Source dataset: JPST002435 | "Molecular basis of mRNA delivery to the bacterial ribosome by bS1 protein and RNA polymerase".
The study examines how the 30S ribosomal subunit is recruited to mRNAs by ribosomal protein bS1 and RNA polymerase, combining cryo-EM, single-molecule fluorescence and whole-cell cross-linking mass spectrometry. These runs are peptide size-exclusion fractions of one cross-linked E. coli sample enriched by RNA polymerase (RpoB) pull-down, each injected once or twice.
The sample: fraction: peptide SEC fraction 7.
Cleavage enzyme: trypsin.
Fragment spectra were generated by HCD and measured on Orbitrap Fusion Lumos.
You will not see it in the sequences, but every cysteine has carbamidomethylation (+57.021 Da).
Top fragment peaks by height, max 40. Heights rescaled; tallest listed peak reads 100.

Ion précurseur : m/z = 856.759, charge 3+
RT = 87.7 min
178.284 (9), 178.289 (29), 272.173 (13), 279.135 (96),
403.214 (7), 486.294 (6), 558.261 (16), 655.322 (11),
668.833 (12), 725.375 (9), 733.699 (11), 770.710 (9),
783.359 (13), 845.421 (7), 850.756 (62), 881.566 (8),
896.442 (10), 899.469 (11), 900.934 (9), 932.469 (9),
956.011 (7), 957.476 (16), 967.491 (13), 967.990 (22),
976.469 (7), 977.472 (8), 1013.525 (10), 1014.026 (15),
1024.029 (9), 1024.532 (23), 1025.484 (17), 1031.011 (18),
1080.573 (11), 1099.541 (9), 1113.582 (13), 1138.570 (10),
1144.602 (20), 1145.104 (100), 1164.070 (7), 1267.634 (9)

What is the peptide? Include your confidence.
EIQHFIAELADYLELENHMPR [secure, 99%]

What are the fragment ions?
850.756 -> prec-H2O 3+; 1031.011 -> y17 2+; 1025.484 -> y8; 957.476 -> y16 2+; 272.173 -> y2; 783.359 -> y6; 655.322 -> b5; 896.442 -> y7; 1138.570 -> y9; 1099.541 -> y18 2+; 900.934 -> y15 2+; 1267.634 -> b11; 403.214 -> y3

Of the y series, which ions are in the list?
y2, y3, y6, y7, y8, y9, y15, y16, y17 and y18.

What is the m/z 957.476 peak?
Ion: y16 2+. m/z: 957.476. Corresponds to the last 16 residues (IAELADYLELENHMPR), charge 2+.

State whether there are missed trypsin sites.
Zero.

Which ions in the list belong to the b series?
b5 and b11.